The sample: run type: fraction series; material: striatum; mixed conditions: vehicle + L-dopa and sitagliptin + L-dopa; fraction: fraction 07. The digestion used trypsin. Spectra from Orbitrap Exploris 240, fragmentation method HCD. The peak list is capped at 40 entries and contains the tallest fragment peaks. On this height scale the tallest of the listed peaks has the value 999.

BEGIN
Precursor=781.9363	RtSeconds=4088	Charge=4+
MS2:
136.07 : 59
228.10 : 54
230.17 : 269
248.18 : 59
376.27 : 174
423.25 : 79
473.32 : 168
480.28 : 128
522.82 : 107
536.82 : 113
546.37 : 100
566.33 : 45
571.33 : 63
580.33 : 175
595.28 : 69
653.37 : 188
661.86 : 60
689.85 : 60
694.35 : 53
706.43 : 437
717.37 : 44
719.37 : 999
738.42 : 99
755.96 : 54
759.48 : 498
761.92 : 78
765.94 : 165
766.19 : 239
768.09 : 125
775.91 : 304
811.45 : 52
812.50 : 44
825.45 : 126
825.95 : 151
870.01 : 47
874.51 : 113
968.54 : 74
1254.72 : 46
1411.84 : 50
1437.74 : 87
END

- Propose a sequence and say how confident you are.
  [TMT6plex]-EK[TMT6plex]ENLSYDLVPM[Oxidation]K[TMT6plex]N[Deamidated]GGVGIK[TMT6plex], probability 95%

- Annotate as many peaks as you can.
  Y immonium = 136.07; whole tag = 230.17; y1 = 376.27; b3++ = 423.25; b4++ = 480.28; b5++ = 536.82; y3 = 546.37; b6-H2O++ = 571.33; b6++ = 580.33; b7++ = 661.86; y10-CH4SO++ = 706.43; int PM[Oxidation]K[TMT6plex]N[Deamidated] = 717.37; b8++ = 719.37; y10++ = 738.42; y6 = 759.48; prec-CH4SO++++ = 765.94; prec-CH4SO++++ 13C = 766.19; b9++ = 775.91; b10++ = 825.45; b10++ 13C = 825.95; y7 = 874.51; y10-CH4SO = 1411.84; b8 = 1437.74